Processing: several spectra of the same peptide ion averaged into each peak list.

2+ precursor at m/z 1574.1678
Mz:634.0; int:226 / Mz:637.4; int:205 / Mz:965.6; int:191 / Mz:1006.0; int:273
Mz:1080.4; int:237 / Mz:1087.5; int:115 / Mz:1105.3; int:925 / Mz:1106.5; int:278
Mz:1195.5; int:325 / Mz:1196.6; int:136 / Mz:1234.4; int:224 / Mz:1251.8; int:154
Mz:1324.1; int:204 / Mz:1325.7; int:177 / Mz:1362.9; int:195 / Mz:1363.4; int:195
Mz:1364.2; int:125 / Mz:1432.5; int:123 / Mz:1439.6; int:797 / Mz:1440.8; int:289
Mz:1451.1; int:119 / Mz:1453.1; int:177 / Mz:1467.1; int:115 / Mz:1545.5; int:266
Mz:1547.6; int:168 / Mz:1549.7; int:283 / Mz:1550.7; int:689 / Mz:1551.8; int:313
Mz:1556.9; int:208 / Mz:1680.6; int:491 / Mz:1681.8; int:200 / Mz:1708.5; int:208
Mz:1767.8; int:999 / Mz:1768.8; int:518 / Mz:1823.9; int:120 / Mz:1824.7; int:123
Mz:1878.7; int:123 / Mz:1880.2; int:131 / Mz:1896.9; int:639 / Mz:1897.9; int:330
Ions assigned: y(5) (637.4) | y(8) (965.6) | y(9) (1080.4) | y(10) (1195.5) | y(12) (1439.6) | y(14) (1680.6) | y(15) (1767.8) | y(16) (1896.9) | y(24)²⁺ (1453.1) | b(14) (1708.5) | y(13)-H2O (1549.7) | y(16)-H2O (1878.7) | b(5)-NH3 (634.0) | b(9)-NH3 (1105.3) | b(10)-NH3 (1234.4) | b(11)-NH3 (1363.4) | b(9)-NH3 isotope (1106.5) | y(10) isotope (1196.6) | y(15) isotope (1768.8) | y(16) isotope (1897.9)
Proposed peptide: QDEDYDEQVEESLQDEDDNDVYILTK (confidence 90%)
Share of listed intensity explained: 65% | Order not shown by the fragments: Q1-D2, E3-E10, L13-Q14, D15-E16, N19-V21, Y22-K26

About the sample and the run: Taxonomy: Rattus norvegicus. The experiment used CID for fragmentation. Expect fragment mass errors of up to 0.5 m/z.